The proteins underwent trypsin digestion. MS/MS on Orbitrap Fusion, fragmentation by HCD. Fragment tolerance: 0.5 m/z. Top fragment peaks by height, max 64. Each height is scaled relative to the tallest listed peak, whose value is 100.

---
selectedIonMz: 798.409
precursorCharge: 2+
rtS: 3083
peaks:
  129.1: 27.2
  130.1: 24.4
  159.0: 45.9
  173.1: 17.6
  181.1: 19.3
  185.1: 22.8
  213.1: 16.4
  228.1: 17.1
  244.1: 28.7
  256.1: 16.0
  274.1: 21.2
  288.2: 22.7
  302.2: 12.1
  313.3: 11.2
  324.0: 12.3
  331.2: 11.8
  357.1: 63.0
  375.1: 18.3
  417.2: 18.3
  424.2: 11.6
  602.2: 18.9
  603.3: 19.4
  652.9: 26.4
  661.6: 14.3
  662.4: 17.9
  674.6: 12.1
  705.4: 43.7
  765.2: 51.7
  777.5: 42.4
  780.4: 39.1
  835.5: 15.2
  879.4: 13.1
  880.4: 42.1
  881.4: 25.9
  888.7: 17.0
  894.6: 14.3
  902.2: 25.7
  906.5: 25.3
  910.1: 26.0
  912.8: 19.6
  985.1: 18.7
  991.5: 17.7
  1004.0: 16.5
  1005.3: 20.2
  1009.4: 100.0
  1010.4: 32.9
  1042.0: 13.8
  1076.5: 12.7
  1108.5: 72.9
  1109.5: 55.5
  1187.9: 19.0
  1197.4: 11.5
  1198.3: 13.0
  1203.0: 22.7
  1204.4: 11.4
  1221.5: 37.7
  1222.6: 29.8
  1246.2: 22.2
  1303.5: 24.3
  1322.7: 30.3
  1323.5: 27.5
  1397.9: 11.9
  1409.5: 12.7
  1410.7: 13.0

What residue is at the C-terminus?
Arginine, R.

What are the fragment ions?
- y2 +LR, 288.2
- y3 +E, 417.2
- y5 +GK, 602.2
- y6 +Y, 765.2
- y7 +D, 880.4
- y8 +E, 1009.4
- y9 +V, 1108.5
- y10 +L, 1221.5
- y11 +T, 1322.7
- y12 +S, 1409.5
- y12(2+), 705.4
- b2 +WS, 274.1
- b3 +T, 375.1
- y8-H2O, 991.5
- b2-H2O, 256.1
- b3-H2O, 357.1
- y7 13C, 881.4
- y8 13C, 1010.4
- y9 13C, 1109.5
- y10 13C, 1222.6
- y11 13C, 1323.5
- y12 13C, 1410.7

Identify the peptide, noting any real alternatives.
WSTLVEDYGKELR
Assignment confidence: 99%
Lower-ranked matches: n/a

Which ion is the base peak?
The peak at m/z 1009.4 comes from y8, that is, the last 8 residues (EDYGKELR), charge 1+.